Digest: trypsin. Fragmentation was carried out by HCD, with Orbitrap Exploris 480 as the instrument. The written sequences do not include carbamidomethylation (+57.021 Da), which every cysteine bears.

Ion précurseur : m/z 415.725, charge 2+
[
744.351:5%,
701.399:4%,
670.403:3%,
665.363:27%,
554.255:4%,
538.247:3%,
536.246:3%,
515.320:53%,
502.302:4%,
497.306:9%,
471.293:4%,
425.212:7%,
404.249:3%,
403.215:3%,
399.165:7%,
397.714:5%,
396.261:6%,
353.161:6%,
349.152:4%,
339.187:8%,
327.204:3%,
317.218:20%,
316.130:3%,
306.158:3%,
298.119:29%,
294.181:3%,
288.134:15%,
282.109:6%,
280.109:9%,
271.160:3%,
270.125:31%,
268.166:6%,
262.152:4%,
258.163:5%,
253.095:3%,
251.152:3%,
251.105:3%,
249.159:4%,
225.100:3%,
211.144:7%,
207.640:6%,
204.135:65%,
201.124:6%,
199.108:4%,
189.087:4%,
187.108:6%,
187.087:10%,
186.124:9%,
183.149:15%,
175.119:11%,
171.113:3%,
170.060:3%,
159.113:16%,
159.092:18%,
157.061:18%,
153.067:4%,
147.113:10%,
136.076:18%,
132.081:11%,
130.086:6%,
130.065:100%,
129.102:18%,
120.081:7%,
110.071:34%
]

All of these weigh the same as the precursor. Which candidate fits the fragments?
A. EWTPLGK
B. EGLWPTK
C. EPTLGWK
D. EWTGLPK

(A)
Matched fragment ions of the b and y series: 8 for A, 2 for B, 2 for C and 6 for D.

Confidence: 0.99
Peaks accounted for: 129.102 = y1-H2O, 130.086 = y1-NH3, 147.113 = y1, 159.092 = imm. W, 186.124 = y2-H2O, 187.108 = y2-NH3, 204.135 = y2, 207.640 = y4^2+, 249.159 = y5-H2O^2+, 258.163 = y5^2+, 268.166 = internal-PLG, 288.134 = a2, 298.119 = b2-H2O, 316.130 = b2, 317.218 = y3, 396.261 = y4-H2O, 399.165 = b3-H2O, 497.306 = y5-H2O, 515.320 = y5, 701.399 = y6